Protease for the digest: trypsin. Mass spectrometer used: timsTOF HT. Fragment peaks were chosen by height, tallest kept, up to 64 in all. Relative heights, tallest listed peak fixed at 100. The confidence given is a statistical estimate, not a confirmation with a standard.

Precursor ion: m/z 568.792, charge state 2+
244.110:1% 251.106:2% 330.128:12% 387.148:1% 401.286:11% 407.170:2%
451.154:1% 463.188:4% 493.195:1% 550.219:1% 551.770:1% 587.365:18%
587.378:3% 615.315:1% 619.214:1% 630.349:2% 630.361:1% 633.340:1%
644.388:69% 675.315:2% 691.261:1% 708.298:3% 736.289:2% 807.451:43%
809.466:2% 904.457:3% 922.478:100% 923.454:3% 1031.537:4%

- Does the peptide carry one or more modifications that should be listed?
  No modification to report.

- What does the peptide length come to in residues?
  It has 9 residues.

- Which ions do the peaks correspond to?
  - y3 +IIR, 401.286
- y4 +W, 587.365
- y5 +G, 644.388
- y6 +Y, 807.451
- y7 +D, 922.478
- b3 +DVD, 330.128
- b4 +Y, 493.195
- b5 +G, 550.219
- b6 +W, 736.289
- y7-H2O, 904.457
- a6, 708.298
- YGW internal, 407.170

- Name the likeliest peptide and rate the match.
  DVDYGWIIR
How sure: 0.99
Not ruled out: none